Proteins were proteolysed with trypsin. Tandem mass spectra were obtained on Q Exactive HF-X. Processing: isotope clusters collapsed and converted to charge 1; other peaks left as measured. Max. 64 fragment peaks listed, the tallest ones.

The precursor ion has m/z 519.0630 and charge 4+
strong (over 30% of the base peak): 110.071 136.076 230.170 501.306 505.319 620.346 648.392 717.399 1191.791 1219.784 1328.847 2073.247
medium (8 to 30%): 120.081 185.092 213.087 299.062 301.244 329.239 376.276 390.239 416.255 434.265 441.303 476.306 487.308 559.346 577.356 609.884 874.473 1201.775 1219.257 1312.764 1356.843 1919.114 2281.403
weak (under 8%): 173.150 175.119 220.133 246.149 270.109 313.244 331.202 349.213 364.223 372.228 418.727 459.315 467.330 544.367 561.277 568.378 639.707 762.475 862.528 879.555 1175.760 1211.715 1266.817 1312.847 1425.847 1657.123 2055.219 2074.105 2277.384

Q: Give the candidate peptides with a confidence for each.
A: [TMT6plex]-VFTAITK[TMT6plex]HPDEK[TMT6plex] - 0.99

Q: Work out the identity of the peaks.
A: 376.276 y1, 505.319 y2, 620.346 y3, 717.399 y4, 1211.715 y6, 1312.764 y7, 1425.847 y8, 329.239 b1, 476.306 b2, 577.356 b3, 648.392 b4, 862.528 b6, 1219.784 b7, 1356.843 b8, 487.308 y2-H2O, 418.727 y5-H2O 2+, 559.346 b3-H2O, 1201.775 b7-H2O, 301.244 a1, 1191.791 a7, 1328.847 a8, 2073.247 prec, 185.092 int. PD-CO, 213.087 int. PD, 441.303 int. TK[TMT6plex]-H2O, 459.315 int. TK[TMT6plex], 110.071 immonium H, 120.081 immonium F, 230.170 whole tag

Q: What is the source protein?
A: Ceramide synthase 6 (CERS6, Q6ZMG9), residues 86 to 97.